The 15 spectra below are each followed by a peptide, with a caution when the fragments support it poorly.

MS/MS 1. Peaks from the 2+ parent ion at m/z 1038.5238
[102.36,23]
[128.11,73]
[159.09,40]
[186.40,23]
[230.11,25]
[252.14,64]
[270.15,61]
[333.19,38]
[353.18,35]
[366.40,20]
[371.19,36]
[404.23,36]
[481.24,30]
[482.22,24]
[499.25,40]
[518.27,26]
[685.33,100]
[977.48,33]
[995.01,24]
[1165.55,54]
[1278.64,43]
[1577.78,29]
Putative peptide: (+42.01)-INTQWLLTSGTTEANAWK
ID confidence: very likely
Peaks accounted for: 128.11 = a1; 159.09 = immonium W; 230.11 = int TQ; 252.14 = b2-H2O; 270.15 = b2; 333.19 = y2; 353.18 = b3-H2O; 371.19 = b3; 404.23 = y3; 481.24 = b4-H2O; 482.22 = b4-NH3; 499.25 = b4; 518.27 = y4; 685.33 = b5; 977.48 = y9; 1165.55 = y11; 1278.64 = y12; 1577.78 = y14

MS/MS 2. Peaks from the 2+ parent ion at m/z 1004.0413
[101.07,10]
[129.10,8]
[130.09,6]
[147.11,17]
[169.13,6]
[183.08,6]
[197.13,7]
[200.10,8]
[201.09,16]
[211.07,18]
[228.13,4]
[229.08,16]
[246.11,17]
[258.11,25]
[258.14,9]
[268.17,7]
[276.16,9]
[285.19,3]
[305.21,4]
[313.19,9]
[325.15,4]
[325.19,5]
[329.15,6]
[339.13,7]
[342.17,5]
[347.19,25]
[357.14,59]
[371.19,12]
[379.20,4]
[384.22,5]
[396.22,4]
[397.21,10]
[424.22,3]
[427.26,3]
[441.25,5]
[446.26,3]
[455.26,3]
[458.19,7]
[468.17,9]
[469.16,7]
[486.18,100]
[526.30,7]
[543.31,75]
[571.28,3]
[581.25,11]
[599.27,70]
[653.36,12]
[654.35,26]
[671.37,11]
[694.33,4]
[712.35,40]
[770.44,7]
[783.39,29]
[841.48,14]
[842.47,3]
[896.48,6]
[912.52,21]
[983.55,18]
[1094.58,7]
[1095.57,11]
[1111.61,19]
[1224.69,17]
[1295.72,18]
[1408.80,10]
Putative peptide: (+42.01)-DAQELLAIQAAAVQPVAEK
ID confidence: very likely
Peaks accounted for: 101.07 = immonium Q; 129.10 = y1-H2O; 130.09 = y1-NH3; 147.11 = y1; 169.13 = int PV-CO; 197.13 = int PV; 200.10 = int AQ; 201.09 = a2; 211.07 = b2-H2O; 228.13 = int VQ; 229.08 = b2; 258.11 = int QE; 258.14 = y2-H2O; 268.17 = int PVA; 276.16 = y2; 313.19 = int AIQ; 325.19 = int VQP; 329.15 = a3; 339.13 = b3-H2O; 342.17 = int QAAA; 347.19 = y3; 357.14 = b3; 371.19 = int QEL; 384.22 = int AIQA; 396.22 = int AVQP; 397.21 = int PVAE; 446.26 = y4; 458.19 = a4; 468.17 = b4-H2O; 469.16 = b4-NH3; 486.18 = b4; 543.31 = y5; 571.28 = a5; 599.27 = b5; 653.36 = y6-H2O; 654.35 = y6-NH3; 671.37 = y6; 712.35 = b6; 770.44 = y7; 783.39 = b7; 841.48 = y8; 896.48 = b8; 912.52 = y9; 983.55 = y10; 1094.58 = y11-NH3; 1095.57 = b10; 1111.61 = y11; 1224.69 = y12; 1295.72 = y13

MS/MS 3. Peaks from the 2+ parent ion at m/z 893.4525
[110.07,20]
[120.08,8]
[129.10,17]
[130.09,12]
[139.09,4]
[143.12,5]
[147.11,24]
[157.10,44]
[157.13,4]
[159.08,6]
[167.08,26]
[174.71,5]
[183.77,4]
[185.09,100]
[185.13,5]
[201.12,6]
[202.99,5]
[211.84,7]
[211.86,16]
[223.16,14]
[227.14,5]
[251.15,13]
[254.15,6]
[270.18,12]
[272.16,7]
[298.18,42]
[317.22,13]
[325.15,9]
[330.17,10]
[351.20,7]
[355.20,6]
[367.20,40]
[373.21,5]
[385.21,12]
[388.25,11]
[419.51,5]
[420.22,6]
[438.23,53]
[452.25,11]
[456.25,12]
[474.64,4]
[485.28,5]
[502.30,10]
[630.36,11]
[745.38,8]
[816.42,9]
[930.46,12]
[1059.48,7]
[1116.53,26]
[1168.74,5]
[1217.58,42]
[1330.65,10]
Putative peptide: (+42.01)-AAISALTGENADQNAGIK
ID confidence: very likely
Peaks accounted for: 129.10 = y1-H2O; 130.09 = y1-NH3; 147.11 = y1; 157.10 = a2; 157.13 = int AI-CO; 159.08 = int SA; 167.08 = b2-H2O; 185.09 = b2; 185.13 = int AI; 201.12 = int IS; 254.15 = int AIS-H2O; 270.18 = a3; 272.16 = int AIS; 298.18 = b3; 317.22 = y3; 367.20 = b4-H2O; 373.21 = int SALT; 385.21 = b4; 388.25 = y4; 438.23 = b5-H2O; 456.25 = b5; 485.28 = y5-NH3; 502.30 = y5; 630.36 = y6; 745.38 = y7; 816.42 = y8; 930.46 = y9; 1116.53 = y11; 1217.58 = y12; 1330.65 = y13

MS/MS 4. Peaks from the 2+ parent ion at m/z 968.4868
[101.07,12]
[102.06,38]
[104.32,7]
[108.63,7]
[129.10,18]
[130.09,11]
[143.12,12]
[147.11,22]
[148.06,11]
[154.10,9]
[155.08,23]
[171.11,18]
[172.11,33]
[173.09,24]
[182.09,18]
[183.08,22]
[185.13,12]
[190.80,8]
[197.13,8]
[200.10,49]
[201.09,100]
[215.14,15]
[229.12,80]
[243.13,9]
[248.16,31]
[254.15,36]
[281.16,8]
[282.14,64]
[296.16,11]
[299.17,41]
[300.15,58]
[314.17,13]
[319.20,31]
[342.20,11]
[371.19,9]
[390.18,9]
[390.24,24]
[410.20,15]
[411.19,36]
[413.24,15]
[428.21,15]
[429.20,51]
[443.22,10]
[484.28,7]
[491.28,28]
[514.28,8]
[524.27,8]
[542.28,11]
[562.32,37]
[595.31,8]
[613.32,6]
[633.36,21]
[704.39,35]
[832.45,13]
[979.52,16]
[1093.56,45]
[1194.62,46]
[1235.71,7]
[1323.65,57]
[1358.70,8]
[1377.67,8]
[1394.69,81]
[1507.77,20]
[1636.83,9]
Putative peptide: Q(+0.98)AVEIAETNFQAAATAATK
ID confidence: very likely
Peaks accounted for: 101.07 = immonium Q; 102.06 = a1; 129.10 = y1-H2O; 130.09 = y1-NH3; 143.12 = int AV-CO; 147.11 = y1; 171.11 = int AV; 172.11 = int QA-CO; 173.09 = a2; 183.08 = b2-H2O; 185.13 = int IA; 200.10 = int QA; 201.09 = b2; 215.14 = int EI-CO; 229.12 = int VE; 243.13 = int EI; 248.16 = y2; 282.14 = b3-H2O; 296.16 = int EIA-H2O; 300.15 = b3; 314.17 = int EIA; 319.20 = y3; 342.20 = int VEI; 390.24 = y4; 411.19 = b4-H2O; 413.24 = int AVEI; 429.20 = b4; 443.22 = int EIAE; 491.28 = y5; 524.27 = b5-H2O; 542.28 = b5; 562.32 = y6; 595.31 = b6-H2O; 613.32 = b6; 633.36 = y7; 704.39 = y8; 832.45 = y9; 979.52 = y10; 1093.56 = y11; 1194.62 = y12; 1323.65 = y13; 1377.67 = y14-NH3; 1394.69 = y14; 1507.77 = y15; 1636.83 = y16

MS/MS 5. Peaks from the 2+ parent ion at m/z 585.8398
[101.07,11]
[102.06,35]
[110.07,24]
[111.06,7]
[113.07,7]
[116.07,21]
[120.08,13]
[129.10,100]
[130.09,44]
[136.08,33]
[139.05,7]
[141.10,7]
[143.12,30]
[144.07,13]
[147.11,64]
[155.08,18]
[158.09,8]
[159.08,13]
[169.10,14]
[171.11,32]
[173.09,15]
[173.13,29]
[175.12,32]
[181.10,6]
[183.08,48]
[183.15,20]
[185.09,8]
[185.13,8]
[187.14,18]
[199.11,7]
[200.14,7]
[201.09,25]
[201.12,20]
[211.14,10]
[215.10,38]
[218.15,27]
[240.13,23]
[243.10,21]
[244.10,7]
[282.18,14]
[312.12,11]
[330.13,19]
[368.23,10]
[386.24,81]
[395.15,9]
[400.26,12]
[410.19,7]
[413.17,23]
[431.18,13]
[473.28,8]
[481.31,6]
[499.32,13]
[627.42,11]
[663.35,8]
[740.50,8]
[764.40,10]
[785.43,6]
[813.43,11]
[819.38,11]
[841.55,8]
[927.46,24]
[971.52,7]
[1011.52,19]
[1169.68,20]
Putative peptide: (+42.01)-TGETIKIPAAK
ID confidence: very likely
Peaks accounted for: 102.06 = immonium E; 116.07 = a1; 129.10 = y1-H2O; 130.09 = y1-NH3; 144.07 = b1; 147.11 = y1; 173.09 = a2; 183.08 = b2-H2O; 200.14 = y2-H2O; 201.09 = b2; 201.12 = y2-NH3; 218.15 = y2; 240.13 = int PAA; 282.18 = int IPA; 312.12 = b3-H2O; 330.13 = b3; 368.23 = y4-H2O; 386.24 = y4; 413.17 = b4-H2O; 431.18 = b4; 499.32 = y5; 627.42 = y6; 740.50 = y7; 785.43 = b7; 841.55 = y8

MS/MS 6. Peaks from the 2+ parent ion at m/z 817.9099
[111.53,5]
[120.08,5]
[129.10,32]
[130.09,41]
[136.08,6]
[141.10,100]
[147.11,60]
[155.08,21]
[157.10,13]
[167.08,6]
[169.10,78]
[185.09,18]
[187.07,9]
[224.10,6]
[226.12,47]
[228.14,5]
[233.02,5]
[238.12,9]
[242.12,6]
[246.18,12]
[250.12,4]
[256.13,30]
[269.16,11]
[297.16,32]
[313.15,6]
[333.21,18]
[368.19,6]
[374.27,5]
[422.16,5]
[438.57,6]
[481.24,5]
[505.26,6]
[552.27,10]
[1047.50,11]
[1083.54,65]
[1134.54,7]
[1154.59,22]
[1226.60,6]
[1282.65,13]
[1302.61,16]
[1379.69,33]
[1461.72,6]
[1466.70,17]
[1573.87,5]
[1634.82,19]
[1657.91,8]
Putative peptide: APSPGAAPFVNVGDSVK + a sodium ion in place of a proton (+21.982 Da) (site open)
ID confidence: very likely
Peaks accounted for: 120.08 = immonium F; 129.10 = y1-H2O; 130.09 = y1-NH3; 141.10 = a2; 147.11 = y1; 155.08 = int PG; 157.10 = int VG; 167.08 = int PS-H2O; 169.10 = b2; 185.09 = int PS; 224.10 = int SPG-H2O; 226.12 = int PGA; 228.14 = a3; 238.12 = b3-H2O; 242.12 = int SPG; 246.18 = y2; 256.13 = b3; 297.16 = int PGAA; 313.15 = int SPGA; 333.21 = y3; 481.24 = b6; 552.27 = b7; 1083.54 = y10; 1154.59 = y11; 1282.65 = y13; 1302.61 = b14; 1379.69 = y14; 1634.82 = parent

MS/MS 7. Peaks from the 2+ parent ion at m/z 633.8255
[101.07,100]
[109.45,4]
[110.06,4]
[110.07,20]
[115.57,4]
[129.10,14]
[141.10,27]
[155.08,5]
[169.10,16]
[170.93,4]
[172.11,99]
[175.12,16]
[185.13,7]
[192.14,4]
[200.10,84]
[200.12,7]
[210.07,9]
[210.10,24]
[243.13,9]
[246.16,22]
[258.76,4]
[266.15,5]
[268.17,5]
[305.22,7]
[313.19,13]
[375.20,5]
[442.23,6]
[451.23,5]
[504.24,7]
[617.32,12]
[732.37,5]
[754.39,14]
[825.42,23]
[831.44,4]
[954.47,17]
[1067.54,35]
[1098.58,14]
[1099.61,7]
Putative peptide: (+57.02)-AALEAHLEEAR
ID confidence: likely
Peaks accounted for: 101.07 = a1; 110.07 = immonium H; 172.11 = a2; 175.12 = y1; 185.13 = int AL; 200.10 = b2; 243.13 = int LE; 246.16 = y2; 313.19 = b3; 375.20 = y3; 442.23 = b4; 451.23 = int LEAH; 504.24 = y4; 617.32 = y5; 754.39 = y6; 825.42 = y7; 954.47 = y8; 1067.54 = y9

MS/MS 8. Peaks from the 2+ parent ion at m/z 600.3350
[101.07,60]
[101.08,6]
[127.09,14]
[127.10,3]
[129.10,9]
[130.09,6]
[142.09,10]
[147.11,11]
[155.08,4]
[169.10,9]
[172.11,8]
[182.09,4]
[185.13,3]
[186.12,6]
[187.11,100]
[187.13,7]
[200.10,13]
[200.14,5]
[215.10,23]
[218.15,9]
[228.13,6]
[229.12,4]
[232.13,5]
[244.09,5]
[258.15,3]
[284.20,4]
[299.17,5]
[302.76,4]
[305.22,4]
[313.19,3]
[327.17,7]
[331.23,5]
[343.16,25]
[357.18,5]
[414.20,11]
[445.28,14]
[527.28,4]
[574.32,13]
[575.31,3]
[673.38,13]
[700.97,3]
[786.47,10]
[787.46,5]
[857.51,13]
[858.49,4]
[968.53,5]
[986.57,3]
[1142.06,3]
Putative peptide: N(+0.98)VQALVENLAK
ID confidence: near certain
Peaks accounted for: 101.07 = immonium Q; 129.10 = y1-H2O; 130.09 = y1-NH3; 147.11 = y1; 172.11 = int QA-CO; 185.13 = int AL; 187.11 = a2; 200.10 = int QA; 200.14 = y2-H2O; 215.10 = b2; 218.15 = y2; 228.13 = int VQ; 229.12 = int VE; 244.09 = int EN; 284.20 = int ALV; 299.17 = int VQA; 313.19 = int QAL; 331.23 = y3; 343.16 = b3; 357.18 = int ENL; 414.20 = b4; 445.28 = y4; 527.28 = b5; 574.32 = y5; 673.38 = y6; 786.47 = y7; 857.51 = y8; 968.53 = y9-NH3

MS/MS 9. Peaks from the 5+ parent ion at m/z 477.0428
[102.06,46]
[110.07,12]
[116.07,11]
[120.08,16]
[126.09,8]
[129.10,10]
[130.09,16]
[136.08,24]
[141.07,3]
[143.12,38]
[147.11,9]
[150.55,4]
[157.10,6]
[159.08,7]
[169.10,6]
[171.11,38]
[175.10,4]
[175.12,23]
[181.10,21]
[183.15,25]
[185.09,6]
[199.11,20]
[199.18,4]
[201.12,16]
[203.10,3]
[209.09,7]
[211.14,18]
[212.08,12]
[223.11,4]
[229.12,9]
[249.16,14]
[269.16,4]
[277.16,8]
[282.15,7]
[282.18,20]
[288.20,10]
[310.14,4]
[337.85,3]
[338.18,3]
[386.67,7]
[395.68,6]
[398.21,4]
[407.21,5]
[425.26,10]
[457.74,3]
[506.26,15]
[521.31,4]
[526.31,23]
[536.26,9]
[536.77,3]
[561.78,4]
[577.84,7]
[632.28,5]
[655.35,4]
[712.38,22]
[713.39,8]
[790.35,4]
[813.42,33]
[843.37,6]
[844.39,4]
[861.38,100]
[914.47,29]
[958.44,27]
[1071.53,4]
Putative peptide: (+42.01)-SHDHLSAAPLAVEPTTGETHLR
ID confidence: likely
Peaks accounted for: 102.06 = a1; 110.07 = immonium H; 141.07 = int SA-H2O; 143.12 = int AV-CO; 159.08 = int SA; 169.10 = int AP; 171.11 = int AV; 175.12 = y1; 181.10 = int PT-H2O; 183.15 = int PL-CO; 185.09 = int TT-H2O; 199.11 = int PT; 201.12 = int LS; 203.10 = int TT; 211.14 = int PL; 229.12 = int VE; 282.18 = int APL; 288.20 = y2; 337.85 = y9+++; 386.67 = b7-H2O++; 395.68 = b7++; 398.21 = y7-H2O++; 407.21 = y7++; 425.26 = y3; 457.74 = y8++; 506.26 = y9++; 526.31 = y4; 536.26 = b10++; 561.78 = y10-H2O++; 632.28 = b5; 655.35 = y5; 712.38 = y6; 790.35 = b7; 813.42 = y7; 843.37 = b8-H2O; 861.38 = b8; 914.47 = y8; 958.44 = b9; 1071.53 = b10

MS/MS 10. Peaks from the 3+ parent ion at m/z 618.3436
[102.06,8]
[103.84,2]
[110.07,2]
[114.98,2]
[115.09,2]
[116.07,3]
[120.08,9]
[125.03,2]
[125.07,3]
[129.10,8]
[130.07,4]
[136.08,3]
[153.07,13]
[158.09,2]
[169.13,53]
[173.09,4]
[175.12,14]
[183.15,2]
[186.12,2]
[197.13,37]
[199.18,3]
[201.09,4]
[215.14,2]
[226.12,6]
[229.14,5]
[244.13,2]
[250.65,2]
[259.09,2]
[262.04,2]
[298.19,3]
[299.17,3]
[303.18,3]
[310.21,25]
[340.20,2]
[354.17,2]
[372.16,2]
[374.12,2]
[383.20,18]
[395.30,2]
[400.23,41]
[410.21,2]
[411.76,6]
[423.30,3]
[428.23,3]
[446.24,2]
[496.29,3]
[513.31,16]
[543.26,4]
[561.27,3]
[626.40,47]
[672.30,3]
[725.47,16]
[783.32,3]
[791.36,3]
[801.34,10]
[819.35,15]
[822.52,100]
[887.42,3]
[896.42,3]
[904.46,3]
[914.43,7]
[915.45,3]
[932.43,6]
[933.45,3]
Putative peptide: (+42.01)-AGKFDEEIVPVLIPQR
ID confidence: very likely
Peaks accounted for: 102.06 = immonium E; 120.08 = immonium F; 153.07 = b2-H2O; 158.09 = y1-NH3; 169.13 = int VP-CO; 175.12 = y1; 186.12 = int GK; 197.13 = int VP; 226.12 = int PQ; 259.09 = int EE; 299.17 = b3; 303.18 = y2; 310.21 = int IVP; 374.12 = int DEE; 383.20 = y3-NH3; 400.23 = y3; 411.76 = y7++; 423.30 = int PVLI; 428.23 = b4-H2O; 446.24 = b4; 496.29 = y4-NH3; 513.31 = y4; 543.26 = b5-H2O; 561.27 = b5; 626.40 = y5; 672.30 = b6-H2O; 725.47 = y6; 791.36 = a7; 801.34 = b7-H2O; 819.35 = b7; 822.52 = y7; 914.43 = b8-H2O; 932.43 = b8

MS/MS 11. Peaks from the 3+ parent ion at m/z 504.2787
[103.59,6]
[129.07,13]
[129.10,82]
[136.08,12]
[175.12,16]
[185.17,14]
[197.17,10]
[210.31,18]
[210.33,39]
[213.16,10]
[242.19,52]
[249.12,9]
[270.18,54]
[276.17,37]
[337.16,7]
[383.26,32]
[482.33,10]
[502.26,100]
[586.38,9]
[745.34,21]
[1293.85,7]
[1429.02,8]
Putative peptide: (+57.02)-VILVGNLGADPETR
ID confidence: likely
Peaks accounted for: 129.07 = int GA; 129.10 = a1; 175.12 = y1; 185.17 = int LV-CO; 213.16 = int LV; 242.19 = a2; 270.18 = b2; 276.17 = y2; 383.26 = b3; 482.33 = b4; 502.26 = y4; 745.34 = y7

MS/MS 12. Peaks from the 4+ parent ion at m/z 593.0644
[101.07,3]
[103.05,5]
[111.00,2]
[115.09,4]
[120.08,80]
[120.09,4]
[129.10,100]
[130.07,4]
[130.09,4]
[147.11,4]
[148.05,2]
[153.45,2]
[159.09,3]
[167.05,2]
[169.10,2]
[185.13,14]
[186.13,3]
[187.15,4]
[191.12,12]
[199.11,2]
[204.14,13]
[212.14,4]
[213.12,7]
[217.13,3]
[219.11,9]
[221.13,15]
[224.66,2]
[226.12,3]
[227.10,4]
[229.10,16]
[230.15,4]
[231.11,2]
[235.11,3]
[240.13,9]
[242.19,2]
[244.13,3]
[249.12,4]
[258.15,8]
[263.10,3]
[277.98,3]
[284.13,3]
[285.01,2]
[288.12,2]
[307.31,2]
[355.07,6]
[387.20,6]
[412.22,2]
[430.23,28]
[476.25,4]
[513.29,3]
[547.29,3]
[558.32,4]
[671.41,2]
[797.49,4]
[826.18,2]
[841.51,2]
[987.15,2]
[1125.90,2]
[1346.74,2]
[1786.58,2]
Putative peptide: (+57.02)-VTFAADTLFDFDKAVLKPEGK
ID confidence: likely
Peaks accounted for: 120.08 = immonium F; 129.10 = a1; 130.09 = y1-NH3; 147.11 = y1; 191.12 = int FA-CO; 199.11 = int PE-CO; 204.14 = y2; 219.11 = int FA; 221.13 = int TF-CO; 227.10 = int PE; 230.15 = a2; 231.11 = int TF-H2O; 235.11 = int FD-CO; 240.13 = b2-H2O; 242.19 = int LK; 244.13 = int DK; 249.12 = int TF; 258.15 = b2; 263.10 = int FD; 284.13 = int PEG; 288.12 = int ADT; 387.20 = b3-H2O; 412.22 = y4-H2O; 430.23 = y4; 476.25 = b4; 547.29 = b5; 558.32 = y5; 671.41 = y6; 841.51 = y8; 1346.74 = y12

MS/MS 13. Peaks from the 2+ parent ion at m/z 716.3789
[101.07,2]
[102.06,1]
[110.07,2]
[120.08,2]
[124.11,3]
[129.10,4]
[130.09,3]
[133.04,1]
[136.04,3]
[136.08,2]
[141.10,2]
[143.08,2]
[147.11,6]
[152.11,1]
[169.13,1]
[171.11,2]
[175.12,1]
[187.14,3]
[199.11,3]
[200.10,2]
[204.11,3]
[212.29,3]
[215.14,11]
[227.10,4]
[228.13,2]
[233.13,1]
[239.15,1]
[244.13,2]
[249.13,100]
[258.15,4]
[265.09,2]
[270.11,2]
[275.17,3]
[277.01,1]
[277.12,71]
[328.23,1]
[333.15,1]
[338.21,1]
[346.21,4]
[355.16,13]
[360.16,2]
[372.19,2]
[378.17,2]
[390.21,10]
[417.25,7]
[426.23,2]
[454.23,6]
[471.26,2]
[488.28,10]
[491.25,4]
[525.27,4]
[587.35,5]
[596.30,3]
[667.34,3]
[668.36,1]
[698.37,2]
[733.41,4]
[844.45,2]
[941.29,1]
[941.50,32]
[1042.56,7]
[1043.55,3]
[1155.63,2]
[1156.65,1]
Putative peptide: M(+31.99)ILTPEQVAAAQK
ID confidence: very likely
Peaks accounted for: 101.07 = immonium Q; 102.06 = immonium E; 129.10 = y1-H2O; 130.09 = y1-NH3; 136.04 = a1; 143.08 = int AA; 147.11 = y1; 171.11 = int VA; 187.14 = int LT-CO; 199.11 = int TP; 200.10 = int AQ; 215.14 = int LT; 227.10 = int PE; 228.13 = int QV; 249.13 = a2; 258.15 = y2-NH3; 275.17 = y2; 277.12 = b2; 346.21 = y3; 355.16 = int PEQ; 372.19 = b3-H2O; 390.21 = b3; 417.25 = y4; 454.23 = int PEQV; 471.26 = y9++; 488.28 = y5; 491.25 = b4; 525.27 = int PEQVA; 587.35 = y6; 596.30 = int PEQVAA; 844.45 = y8; 941.50 = y9; 1042.56 = y10; 1155.63 = y11

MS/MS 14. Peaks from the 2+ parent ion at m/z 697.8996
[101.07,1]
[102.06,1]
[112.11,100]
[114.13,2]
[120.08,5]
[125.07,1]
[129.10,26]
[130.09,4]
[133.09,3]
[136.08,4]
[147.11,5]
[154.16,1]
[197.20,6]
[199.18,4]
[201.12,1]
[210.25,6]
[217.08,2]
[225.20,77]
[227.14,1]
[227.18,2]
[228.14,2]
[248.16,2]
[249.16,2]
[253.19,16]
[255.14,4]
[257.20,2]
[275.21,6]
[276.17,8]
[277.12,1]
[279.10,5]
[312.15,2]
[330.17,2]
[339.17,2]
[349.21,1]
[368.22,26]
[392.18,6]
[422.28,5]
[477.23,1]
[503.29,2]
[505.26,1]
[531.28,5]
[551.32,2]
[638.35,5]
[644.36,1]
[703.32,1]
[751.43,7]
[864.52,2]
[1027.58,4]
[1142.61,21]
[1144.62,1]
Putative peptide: (+26.02)-IIDYIISEFKK
ID confidence: very likely
Peaks accounted for: 102.06 = immonium E; 112.11 = a1; 120.08 = immonium F; 129.10 = y1-H2O; 130.09 = y1-NH3; 136.08 = immonium Y; 147.11 = y1; 199.18 = int II-CO; 201.12 = int IS; 217.08 = int SE; 225.20 = a2; 227.18 = int II; 253.19 = b2; 257.20 = y2-H2O; 275.21 = y2; 276.17 = int FK; 277.12 = int EF; 279.10 = int DY; 312.15 = int ISE-H2O; 330.17 = int ISE; 368.22 = b3; 392.18 = int IDY; 422.28 = y3; 477.23 = int ISEF; 503.29 = a4; 505.26 = int IDYI; 531.28 = b4; 551.32 = y4; 638.35 = y5; 644.36 = b5; 751.43 = y6; 864.52 = y7; 1027.58 = y8; 1142.61 = y9

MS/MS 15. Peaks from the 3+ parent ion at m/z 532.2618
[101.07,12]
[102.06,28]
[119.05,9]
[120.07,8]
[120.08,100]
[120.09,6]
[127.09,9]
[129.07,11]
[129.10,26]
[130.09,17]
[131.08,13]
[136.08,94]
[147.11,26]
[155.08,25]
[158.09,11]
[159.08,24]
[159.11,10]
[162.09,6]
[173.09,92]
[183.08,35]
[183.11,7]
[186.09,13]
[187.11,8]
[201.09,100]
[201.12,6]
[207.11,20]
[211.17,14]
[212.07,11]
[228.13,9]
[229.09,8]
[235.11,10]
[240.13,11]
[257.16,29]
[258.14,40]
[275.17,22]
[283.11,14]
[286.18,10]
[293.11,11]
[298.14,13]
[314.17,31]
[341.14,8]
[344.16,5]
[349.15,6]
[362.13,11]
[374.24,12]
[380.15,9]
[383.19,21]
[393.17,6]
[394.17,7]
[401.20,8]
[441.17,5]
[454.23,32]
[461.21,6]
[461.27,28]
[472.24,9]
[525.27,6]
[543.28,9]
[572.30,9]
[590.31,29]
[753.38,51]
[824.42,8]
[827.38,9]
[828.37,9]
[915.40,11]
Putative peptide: (+42.01)-SAISAANNAYESVQK
ID confidence: very likely
Peaks accounted for: 101.07 = immonium Q; 102.06 = a1; 129.10 = y1-H2O; 130.09 = y1-NH3; 131.08 = int SA-CO; 136.08 = immonium Y; 147.11 = y1; 158.09 = int AN-CO; 159.08 = int SA; 159.11 = int SV-CO; 173.09 = a2; 183.08 = b2-H2O; 183.11 = int IS-H2O; 186.09 = int AN; 187.11 = int SV; 201.09 = b2; 201.12 = int IS; 207.11 = int AY-CO; 228.13 = int VQ; 229.09 = int NN; 235.11 = int AY; 257.16 = y2-H2O; 258.14 = y2-NH3; 275.17 = y2; 286.18 = a3; 293.11 = int YE; 314.17 = b3; 344.16 = int SAAN; 349.15 = int NAY; 362.13 = int YES-H2O; 374.24 = y3; 380.15 = int YES; 383.19 = b4-H2O; 401.20 = b4; 454.23 = b5-H2O; 461.27 = y4; 472.24 = b5; 543.28 = b6; 572.30 = y5-H2O; 590.31 = y5; 753.38 = y6; 824.42 = y7

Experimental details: The sample was taken from Cupriavidus necator H16. The sample was digested using trypsin. MS instrument: Q Exactive HF. Processing: isotope clusters collapsed and converted to charge 1; other peaks left as measured.